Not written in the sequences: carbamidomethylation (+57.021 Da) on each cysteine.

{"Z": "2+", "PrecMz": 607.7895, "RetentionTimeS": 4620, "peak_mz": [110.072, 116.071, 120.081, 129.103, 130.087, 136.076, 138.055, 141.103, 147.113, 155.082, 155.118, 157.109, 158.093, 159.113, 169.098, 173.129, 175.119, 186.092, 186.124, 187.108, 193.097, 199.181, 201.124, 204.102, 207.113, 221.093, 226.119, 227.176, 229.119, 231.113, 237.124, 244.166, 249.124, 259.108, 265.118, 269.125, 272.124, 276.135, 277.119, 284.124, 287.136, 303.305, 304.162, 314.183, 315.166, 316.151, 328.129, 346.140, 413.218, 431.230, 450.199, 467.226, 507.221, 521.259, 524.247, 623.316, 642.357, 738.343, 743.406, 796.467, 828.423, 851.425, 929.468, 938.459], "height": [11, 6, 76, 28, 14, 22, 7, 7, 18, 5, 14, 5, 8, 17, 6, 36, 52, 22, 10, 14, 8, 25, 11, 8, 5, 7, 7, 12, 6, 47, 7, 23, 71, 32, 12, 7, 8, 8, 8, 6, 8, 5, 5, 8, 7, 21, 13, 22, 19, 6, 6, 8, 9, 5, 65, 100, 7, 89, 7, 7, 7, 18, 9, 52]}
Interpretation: EFSIDVGYER
P(correct): 99%
Chemical formula: C54H79N13O19 | Precursor error: +2.4 ppm | Protein: Actin-related protein 3 (Actr3, Q99JY9) | Position in protein: 266-275 | Observed mass: 1213.564 Da | Order not shown by the fragments: E1-F2
Peak assignments:
120.081 Imm-F
136.076 Imm-Y
157.109 y1-H2O
158.093 y1-NH3
173.129 SI-CO internal
175.119 y1
193.097 GY-CO internal
201.124 SI internal
221.093 GY internal
229.119 ID internal
249.124 a2
259.108 b2-H2O
272.124 DVG internal
277.119 b2
287.136 y2-NH3
304.162 y2
316.151 SID internal
346.140 b3-H2O
450.199 y3-NH3
467.226 y3
507.221 y4-NH3
524.247 y4
623.316 y5
738.343 y6
851.425 y7
938.459 y8

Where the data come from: Material from Mus musculus was analysed. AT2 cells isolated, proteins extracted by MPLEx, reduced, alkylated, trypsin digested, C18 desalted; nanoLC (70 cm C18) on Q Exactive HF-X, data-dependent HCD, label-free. The sample: strain: C57BL/6J; material: isolated lung alveolar type 2 cells; genotype: wild type (WT/CreERT). Peptides were produced with trypsin as the protease. For these spectra the fragmentation method was HCD.